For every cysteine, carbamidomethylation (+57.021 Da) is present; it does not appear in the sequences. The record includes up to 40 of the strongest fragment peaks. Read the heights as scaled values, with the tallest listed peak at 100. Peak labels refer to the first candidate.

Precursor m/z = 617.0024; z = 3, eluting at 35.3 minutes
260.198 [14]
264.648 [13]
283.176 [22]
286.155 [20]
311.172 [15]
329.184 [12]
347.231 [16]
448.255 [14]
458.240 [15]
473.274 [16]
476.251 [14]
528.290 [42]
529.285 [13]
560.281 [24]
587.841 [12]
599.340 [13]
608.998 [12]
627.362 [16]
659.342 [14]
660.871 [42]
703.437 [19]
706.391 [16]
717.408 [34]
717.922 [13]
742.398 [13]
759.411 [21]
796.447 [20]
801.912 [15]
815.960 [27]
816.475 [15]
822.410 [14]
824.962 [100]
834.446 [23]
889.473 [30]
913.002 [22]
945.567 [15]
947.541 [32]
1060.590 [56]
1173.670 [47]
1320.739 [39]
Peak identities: y2 (260.198); y3 (347.231); y6 (703.437); y8 (945.567); y9 (1060.590); y10 (1173.670); y11 (1320.739); y11++ (660.871); y12++ (717.408); y14++ (796.447); y15++ (824.962); y16++ (889.473); y15-H2O++ (815.960); int. GGTL (329.184)
Proposed sequence: AEGGTLFIDEIDKLSLK [0.99]
Molecular formula: C83H137N19O28
Precursor error: -1.4 ppm
Intensity explained: 51%
Bond coverage: 11 of 16
Protein's organism: Myxococcus xanthus
Order not fixed by the main ion series: G4-T5, E10-I11, D12-L14, L16-K17

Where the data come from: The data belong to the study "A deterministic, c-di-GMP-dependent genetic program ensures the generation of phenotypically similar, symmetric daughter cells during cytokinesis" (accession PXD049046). organism=Myxococcus xanthus. Experimental condition: material: cells; treatment: biotin 100 µM and cephalexin 35 µg/ml; time: 4 h; medium: 1% CTT liquid medium; extract: streptavidin enrichment of biotinylated proteins, on-bead tryptic digest. The protease used was trypsin. Spectra from Orbitrap Exploris 480, fragmentation method HCD.